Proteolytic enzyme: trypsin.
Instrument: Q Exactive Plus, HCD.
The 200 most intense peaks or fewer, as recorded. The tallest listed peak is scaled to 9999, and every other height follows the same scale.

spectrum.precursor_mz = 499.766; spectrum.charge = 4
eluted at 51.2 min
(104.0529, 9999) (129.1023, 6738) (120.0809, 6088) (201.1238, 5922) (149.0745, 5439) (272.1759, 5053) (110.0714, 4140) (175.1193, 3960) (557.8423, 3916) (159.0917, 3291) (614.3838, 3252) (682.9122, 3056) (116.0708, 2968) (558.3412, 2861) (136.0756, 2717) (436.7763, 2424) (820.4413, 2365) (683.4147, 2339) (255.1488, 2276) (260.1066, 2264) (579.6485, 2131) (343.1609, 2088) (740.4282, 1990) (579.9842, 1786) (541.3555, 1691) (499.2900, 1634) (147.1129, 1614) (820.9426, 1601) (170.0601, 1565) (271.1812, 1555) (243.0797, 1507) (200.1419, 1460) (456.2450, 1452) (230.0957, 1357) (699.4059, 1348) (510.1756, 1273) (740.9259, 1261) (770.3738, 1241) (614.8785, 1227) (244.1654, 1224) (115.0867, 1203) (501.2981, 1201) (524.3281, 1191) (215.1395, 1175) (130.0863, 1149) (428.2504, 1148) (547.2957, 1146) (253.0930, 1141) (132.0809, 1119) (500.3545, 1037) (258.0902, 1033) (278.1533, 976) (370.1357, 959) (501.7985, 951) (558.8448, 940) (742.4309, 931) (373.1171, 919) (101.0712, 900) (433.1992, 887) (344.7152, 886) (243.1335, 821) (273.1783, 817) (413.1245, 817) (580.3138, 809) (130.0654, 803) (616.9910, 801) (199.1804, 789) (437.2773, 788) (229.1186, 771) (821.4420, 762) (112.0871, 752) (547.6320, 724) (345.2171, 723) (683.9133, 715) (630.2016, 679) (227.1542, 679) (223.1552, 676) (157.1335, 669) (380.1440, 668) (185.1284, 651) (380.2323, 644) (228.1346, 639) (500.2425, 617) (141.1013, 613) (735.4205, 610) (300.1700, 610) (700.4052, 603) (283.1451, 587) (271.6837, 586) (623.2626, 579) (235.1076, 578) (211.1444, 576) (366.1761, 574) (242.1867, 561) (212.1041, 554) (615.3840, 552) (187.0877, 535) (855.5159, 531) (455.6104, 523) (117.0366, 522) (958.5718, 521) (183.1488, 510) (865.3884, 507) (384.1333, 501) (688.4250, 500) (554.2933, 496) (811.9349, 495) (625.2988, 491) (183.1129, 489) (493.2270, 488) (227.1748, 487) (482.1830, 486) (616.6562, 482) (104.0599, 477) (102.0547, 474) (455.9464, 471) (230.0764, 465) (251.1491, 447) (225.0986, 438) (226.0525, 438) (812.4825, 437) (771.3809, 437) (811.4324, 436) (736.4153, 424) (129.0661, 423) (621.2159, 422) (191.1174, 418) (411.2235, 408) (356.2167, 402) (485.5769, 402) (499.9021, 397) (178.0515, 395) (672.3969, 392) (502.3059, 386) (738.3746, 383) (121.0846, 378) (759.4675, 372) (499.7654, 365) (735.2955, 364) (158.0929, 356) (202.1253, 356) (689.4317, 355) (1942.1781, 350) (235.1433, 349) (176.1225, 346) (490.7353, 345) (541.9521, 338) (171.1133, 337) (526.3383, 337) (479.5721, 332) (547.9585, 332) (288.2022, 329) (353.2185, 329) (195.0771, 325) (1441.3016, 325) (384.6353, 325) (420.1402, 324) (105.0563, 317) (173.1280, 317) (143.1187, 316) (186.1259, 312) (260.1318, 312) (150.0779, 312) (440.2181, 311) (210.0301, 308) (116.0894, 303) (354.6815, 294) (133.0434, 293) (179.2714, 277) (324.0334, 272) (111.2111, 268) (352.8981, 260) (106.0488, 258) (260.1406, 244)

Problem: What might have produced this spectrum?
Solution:
  MQPC[Carbamidomethyl]DHIIEIAFPLRR | 0.90

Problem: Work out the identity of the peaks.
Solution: {"104.05": "M immonium", "120.08": "F immonium", "110.07": "H immonium", "175.12": "y1", "557.84": "y9 2+", "614.38": "y10 2+", "682.91": "y11 2+", "558.34": "y9 2+ 13C", "436.78": "y7 2+", "820.44": "y13 2+", "683.41": "y11 2+ 13C", "260.11": "b2", "579.65": "y14 3+", "740.43": "y12 2+", "579.98": "y14 3+ 13C", "541.36": "y4", "820.94": "y13 2+ 13C", "271.18": "y4 2+", "243.08": "b2-NH3", "510.18": "internal PC[Carbamidomethyl]DH", "740.93": "y12 2+ 13C", "524.33": "y4-NH3", "547.30": "y13 3+", "558.84": "y9 2+ 13C2", "742.43": "y6-NH3", "373.12": "internal PC[Carbamidomethyl]D", "101.07": "Q immonium", "344.72": "y5 2+", "413.12": "internal C[Carbamidomethyl]DH", "580.31": "y14 3+ 13C2", "437.28": "y7 2+ 13C", "821.44": "y13 2+ 13C2", "112.09": "R-NH3 immonium", "547.63": "y13 3+ 13C", "345.22": "y5 2+ 13C", "683.91": "y11 2+ 13C2", "380.23": "y6 2+", "271.68": "y4 2+ 13C", "623.26": "internal PC[Carbamidomethyl]DHI", "366.18": "internal DHI", "855.52": "y7-NH3", "455.61": "y11 3+", "688.43": "y5", "811.93": "y13-NH3 2+", "102.05": "E immonium", "455.95": "y11 3+ 13C", "811.43": "y13-H2O 2+", "356.22": "internal IIE", "121.08": "F immonium 13C", "759.47": "y6", "499.77": "parent 4+", "158.09": "y1-NH3", "689.43": "y5 13C", "176.12": "y1 13C", "105.06": "M immonium 13C", "133.04": "C(cam) immonium"}

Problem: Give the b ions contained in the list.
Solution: b2.

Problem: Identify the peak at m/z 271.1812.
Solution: It is y4 2+ at m/z 271.1812: the last 4 residues (PLRR), charge 2+.